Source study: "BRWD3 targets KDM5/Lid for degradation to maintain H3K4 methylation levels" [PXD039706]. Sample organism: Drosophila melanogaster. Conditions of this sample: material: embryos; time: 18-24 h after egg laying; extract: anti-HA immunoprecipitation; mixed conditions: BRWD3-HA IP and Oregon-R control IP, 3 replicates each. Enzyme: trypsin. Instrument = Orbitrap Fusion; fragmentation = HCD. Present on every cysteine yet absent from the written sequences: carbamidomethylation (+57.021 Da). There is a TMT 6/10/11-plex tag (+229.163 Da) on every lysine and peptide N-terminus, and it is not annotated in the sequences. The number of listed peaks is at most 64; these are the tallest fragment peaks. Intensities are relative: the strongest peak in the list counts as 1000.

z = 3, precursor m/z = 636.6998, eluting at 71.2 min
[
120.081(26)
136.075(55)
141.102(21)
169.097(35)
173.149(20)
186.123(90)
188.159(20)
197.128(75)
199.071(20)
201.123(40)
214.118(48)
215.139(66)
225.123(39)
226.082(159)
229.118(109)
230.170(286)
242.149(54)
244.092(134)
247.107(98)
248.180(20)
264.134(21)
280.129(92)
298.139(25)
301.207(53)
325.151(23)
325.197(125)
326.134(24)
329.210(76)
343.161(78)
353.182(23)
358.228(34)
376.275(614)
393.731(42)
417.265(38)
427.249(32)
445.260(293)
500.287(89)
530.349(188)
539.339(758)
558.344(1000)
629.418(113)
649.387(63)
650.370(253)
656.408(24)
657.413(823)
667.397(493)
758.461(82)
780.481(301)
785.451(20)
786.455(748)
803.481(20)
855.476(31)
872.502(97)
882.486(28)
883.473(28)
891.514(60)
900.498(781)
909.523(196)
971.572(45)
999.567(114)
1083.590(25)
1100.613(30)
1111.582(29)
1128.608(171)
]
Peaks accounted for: b4 = 558.344 | b5 = 657.413 | b7 = 900.498 | y2 = 539.339 | b6 = 786.455 | y1 = 376.275 | y3 = 667.397 | y4 = 780.481 | b3 = 445.260 | intact tag = 230.170 | y3-NH3 = 650.370 | y5 = 909.523 | a4 = 530.349 | b9 = 1128.608 | int. EN-H2O = 226.082 | int. EN = 244.092 | b8 = 999.567 | a5 = 629.418 | int. VE = 229.118 | a7 = 872.502 | int. NV-CO = 186.123 | a6 = 758.461 | int. VEN = 343.161 | y3-H2O = 649.387 | y5-H2O = 891.514 | immonium Y = 136.075 | int. IQ = 242.149 | b1 = 301.207 | int. NV = 214.118 | a8 = 971.572 | int. SL = 201.123 | a3 = 417.265 | b2 = 358.228 | b3-H2O = 427.249 | a9 = 1100.613 | b9-NH3 = 1111.582 | b7-NH3 = 883.473 | b7-H2O = 882.486 | int. VEN-H2O = 325.151
Peptide: AGSLVENVEIQYK
Reliability: 0.99
Modifications: only the fixed ones
Chemical formula: C80[13C]8H144N18[15N]2O26
Monoisotopic mass: 1907.0770 Da
Mass error: +0.3 ppm
Matched intensity: 89%
Cleavages seen: 12 of 12
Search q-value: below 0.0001
Protein's organism: Drosophila melanogaster
Measured neutral mass: 1907.078 Da